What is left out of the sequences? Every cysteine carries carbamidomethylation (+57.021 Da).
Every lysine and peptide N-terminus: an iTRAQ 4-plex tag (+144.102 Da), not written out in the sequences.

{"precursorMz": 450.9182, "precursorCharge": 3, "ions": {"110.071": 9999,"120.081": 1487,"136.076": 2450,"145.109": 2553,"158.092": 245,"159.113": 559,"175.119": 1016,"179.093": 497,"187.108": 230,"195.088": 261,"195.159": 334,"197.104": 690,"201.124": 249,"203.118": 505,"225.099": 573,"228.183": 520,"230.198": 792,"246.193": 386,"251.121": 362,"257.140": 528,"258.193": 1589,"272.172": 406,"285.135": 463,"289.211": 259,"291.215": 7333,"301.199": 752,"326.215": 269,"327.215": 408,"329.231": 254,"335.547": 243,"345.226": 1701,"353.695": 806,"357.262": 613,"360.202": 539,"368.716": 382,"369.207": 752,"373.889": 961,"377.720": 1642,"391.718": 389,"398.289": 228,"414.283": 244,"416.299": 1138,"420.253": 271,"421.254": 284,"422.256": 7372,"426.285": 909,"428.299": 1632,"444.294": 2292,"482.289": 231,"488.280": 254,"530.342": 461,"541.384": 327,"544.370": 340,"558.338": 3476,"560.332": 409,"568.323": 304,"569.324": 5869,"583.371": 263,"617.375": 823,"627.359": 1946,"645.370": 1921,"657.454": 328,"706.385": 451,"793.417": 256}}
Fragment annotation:
mz,ion
291.215,y1
422.256,y2
569.324,y3
706.385,y4
353.695,y4++
793.417,y5
258.193,b1
345.226,b2
444.294,b3
558.338,b4
645.370,b5
391.718,b6++
203.118,y2-NH3++
327.215,b2-H2O
426.285,b3-H2O
627.359,b5-H2O
230.198,a1
416.299,a3
530.342,a4
617.375,a5
159.113,int SV-CO
187.108,int SV
197.104,int SH-CO
225.099,int SH
257.140,int HF-CO
285.135,int HF
110.071,immonium H
120.081,immonium F
145.109,cleaved tag
Top hit: LSVNSHFMK, probability 99%
Chemical formula: C55[13C]6H99N15[15N]2O15S | Calculated mass: 1349.7369 Da | Precursor mass error: -3.1 ppm | Bond coverage: 8 of 8 | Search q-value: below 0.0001 | Protein match: Acyl carrier protein, mitochondrial (Ndufab1, Q9CR21) | Protein's organism: Mus musculus | Precursor neutral mass: 1349.733 Da | Order not fixed by the main ion series: none

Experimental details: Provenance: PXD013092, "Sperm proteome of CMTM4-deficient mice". Organism of origin: Mus musculus. Experimental condition: material: sperm; itraq mix: Cmtm4 knockout and wild type. The protein sample was treated with trypsin for digestion. The mass spectrometer used for acquisition was Q Exactive.